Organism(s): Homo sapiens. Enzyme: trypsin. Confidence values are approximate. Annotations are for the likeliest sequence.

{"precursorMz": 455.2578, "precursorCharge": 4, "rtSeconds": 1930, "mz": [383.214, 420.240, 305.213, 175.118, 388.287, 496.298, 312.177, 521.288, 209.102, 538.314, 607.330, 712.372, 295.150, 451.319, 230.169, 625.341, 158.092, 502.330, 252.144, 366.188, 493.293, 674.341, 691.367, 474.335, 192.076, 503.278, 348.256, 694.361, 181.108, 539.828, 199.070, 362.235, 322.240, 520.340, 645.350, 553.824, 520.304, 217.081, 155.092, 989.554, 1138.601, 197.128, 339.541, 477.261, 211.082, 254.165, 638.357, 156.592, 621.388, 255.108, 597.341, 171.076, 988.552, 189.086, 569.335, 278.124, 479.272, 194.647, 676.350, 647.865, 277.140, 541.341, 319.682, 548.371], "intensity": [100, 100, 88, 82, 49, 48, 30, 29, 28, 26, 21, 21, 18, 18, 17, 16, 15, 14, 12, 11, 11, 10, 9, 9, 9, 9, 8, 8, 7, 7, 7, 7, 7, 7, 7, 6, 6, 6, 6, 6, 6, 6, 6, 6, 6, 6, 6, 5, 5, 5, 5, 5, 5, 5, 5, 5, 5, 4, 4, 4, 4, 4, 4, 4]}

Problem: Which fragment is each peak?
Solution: 175.12 y1, 312.18 y2, 156.59 y2++, 383.21 y3, 496.30 y4, 625.34 y5, 712.37 y6, 420.24 b1, 521.29 b2, 674.34 b3, 553.82 b4++, 597.34 b5++, 479.27 b7+++, 158.09 y1-NH3, 295.15 y2-NH3, 366.19 y3-NH3, 607.33 y5-H2O, 694.36 y6-H2O, 503.28 b2-H2O, 493.29 a2, 181.11 int. AH-CO, 189.09 int. SE-CO, 199.07 int. SE-H2O, 209.10 int. AH, 217.08 int. SE, 255.11 int. TH(ox), 502.33 int. K(tmtpro)S-H2O, 520.34 int. K(tmtpro)S, 305.21 cleaved tag

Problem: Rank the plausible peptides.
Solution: (tmtpro)-DTH(ox)K(tmtpro)SEIAHR, probability 0.90